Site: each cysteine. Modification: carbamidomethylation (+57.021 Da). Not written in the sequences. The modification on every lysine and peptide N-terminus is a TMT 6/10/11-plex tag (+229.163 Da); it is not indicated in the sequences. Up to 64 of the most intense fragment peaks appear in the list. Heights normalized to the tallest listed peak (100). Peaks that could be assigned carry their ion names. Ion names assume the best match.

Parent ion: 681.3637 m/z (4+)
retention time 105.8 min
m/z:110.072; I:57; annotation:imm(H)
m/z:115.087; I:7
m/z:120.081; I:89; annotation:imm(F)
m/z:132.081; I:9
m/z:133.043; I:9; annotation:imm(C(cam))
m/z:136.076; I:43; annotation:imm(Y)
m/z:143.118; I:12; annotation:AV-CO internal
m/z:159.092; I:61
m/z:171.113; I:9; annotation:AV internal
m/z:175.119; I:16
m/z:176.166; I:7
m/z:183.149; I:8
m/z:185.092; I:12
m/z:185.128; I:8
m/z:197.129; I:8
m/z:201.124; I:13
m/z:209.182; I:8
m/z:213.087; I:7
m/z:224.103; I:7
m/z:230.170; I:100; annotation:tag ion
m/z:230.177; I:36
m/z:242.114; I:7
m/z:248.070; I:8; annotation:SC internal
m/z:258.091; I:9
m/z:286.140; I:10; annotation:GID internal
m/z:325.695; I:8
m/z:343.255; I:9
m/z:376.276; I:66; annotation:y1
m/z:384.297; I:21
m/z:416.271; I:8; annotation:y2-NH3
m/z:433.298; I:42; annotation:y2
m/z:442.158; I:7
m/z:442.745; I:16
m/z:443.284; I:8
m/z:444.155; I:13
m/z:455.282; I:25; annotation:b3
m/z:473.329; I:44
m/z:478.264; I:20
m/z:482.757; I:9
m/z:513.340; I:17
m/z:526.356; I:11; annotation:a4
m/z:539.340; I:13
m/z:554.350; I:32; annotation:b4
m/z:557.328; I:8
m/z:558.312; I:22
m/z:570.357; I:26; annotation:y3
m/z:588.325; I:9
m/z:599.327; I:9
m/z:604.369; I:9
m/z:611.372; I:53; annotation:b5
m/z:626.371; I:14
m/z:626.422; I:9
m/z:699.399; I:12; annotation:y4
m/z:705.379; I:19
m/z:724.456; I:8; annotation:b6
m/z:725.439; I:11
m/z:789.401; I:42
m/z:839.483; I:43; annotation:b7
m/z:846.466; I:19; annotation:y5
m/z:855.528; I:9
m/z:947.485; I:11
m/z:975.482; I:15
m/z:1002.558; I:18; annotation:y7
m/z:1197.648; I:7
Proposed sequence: GPAVGIDLGTTYSCVGVFQ(deam)HGK
Match confidence: confident, 99%
Molecular formula: C116[13C]8H194N28[15N]2O36S
Monoisotopic mass: 2721.4202 Da
Error: +2.0 ppm
Cleavages seen: 11 of 21
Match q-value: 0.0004
Source protein: Heat shock cognate 71 kDa protein (HSPA8, P11142)
Protein positions: 4-25
Taxon: Homo sapiens
Measured neutral mass: 2721.426 Da

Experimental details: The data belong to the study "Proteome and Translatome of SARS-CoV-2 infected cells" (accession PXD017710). The sample was taken from Homo sapiens. Sample details: run type: fraction series; material: cells; fraction: 7. The protease used was trypsin. Tandem mass spectra were obtained on Q Exactive HF by means of HCD fragmentation.